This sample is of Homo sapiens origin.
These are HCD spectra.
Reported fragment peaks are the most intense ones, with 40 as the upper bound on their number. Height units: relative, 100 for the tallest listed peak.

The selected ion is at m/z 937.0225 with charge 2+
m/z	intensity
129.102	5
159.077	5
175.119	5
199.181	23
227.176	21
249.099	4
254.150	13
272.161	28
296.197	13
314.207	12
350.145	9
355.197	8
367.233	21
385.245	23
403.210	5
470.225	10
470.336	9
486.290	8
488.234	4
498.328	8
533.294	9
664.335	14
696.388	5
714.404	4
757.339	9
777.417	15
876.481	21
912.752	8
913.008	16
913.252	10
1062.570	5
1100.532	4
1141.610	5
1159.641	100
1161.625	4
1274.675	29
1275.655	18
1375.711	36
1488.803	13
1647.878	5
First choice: LLSALTDPSVVIMADSLK (confidence 99%)
Matched intensity: 76%; Bond coverage: 10 of 17; Protein's organism: Homo sapiens; Observed mass: 1872.030 Da; Order not fixed by the main ion series: P8-V10, A14-K18
Explained peaks: 129.102 y1-H2O, 159.077 internal SA, 199.181 a2, 227.176 b2, 254.150 internal LSA-H2O, 272.161 internal LSA, 296.197 b3-H2O, 314.207 b3, 367.233 b4-H2O, 385.245 b4, 470.336 a5, 498.328 b5, 533.294 y5, 664.335 y6, 696.388 b7-H2O, 714.404 b7, 777.417 y7, 876.481 y8, 1159.641 y11, 1274.675 y12, 1375.711 y13, 1488.803 y14